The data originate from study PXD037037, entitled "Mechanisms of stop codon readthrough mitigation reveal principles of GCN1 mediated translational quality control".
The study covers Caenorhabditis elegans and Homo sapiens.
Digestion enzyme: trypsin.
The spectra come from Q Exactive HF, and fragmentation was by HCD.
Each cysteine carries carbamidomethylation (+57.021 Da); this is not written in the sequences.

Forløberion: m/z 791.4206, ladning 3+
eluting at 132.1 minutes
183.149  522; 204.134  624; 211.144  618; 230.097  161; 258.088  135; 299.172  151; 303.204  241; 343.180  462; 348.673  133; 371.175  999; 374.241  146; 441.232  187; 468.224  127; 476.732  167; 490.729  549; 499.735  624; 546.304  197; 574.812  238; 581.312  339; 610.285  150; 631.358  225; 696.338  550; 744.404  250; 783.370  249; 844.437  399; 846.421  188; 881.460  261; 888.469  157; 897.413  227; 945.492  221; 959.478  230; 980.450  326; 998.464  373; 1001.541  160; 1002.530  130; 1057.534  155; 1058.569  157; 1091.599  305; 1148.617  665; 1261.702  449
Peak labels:
1148.617: y10
499.735: b8(2+)
490.729: b8-H2O(2+)
1261.702: y11
998.464: b8
980.450: b8-H2O
1091.599: y9
881.460: y7
574.812: y10(2+)
631.358: y11(2+)
546.304: y9(2+)
441.232: y7(2+)
Peptide: EHLAMMERILGPIPQHMIQK
ID confidence: 0.90
Explained intensity: 35% | From protein: Dual specificity protein kinase CLK4 (CLK4, Q9HAZ1) | Location: 384-403 | Species: Homo sapiens | Observed mass: 2371.240 Da | Residues the ladder does not order: E1-R8, P12-I13, P14-K20